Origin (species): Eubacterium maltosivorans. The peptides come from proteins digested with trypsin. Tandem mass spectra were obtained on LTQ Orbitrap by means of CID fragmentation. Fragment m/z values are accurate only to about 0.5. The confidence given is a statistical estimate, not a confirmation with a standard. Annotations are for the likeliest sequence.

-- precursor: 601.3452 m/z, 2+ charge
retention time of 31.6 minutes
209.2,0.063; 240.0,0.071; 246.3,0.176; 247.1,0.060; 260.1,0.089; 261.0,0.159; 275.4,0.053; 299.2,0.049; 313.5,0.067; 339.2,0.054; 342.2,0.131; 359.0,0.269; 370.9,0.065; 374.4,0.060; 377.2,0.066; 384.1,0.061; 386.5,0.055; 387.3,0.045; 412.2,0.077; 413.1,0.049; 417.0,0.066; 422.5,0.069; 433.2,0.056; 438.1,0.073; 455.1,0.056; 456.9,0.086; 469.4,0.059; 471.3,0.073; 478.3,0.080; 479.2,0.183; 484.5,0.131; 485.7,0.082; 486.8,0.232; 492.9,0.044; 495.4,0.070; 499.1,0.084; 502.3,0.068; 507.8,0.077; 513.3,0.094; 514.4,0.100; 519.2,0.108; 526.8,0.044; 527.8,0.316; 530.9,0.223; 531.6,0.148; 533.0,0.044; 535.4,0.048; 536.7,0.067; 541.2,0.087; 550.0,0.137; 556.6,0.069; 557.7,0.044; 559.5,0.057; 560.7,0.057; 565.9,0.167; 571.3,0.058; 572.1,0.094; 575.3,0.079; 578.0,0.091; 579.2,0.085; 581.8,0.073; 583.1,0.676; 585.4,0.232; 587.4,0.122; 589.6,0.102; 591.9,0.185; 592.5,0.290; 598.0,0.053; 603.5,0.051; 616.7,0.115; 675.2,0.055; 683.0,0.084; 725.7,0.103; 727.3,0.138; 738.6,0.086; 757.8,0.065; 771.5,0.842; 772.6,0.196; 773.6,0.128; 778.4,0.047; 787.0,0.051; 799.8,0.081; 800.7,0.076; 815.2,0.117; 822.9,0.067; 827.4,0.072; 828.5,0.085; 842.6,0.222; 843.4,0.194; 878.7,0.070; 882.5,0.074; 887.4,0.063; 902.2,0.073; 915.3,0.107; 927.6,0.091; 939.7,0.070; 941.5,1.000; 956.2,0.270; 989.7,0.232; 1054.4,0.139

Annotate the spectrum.
m/z 261.0: y2
m/z 502.3: y5
m/z 828.5: b9
m/z 941.5: b10
m/z 1054.4: b11
m/z 527.8: b11++
m/z 592.5: precursor-H2O++

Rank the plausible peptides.
LVSSANKGAILE (99%)

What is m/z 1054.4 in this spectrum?
The signal at m/z 1054.4 corresponds to b11, namely the first 11 residues (LVSSANKGAIL), charge 1+.

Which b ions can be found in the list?
b9, b10 and b11.

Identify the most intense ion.
At m/z 941.5: b10, corresponding to the first 10 residues (LVSSANKGAI), charge 1+.

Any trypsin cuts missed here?
After K7; 1 in total.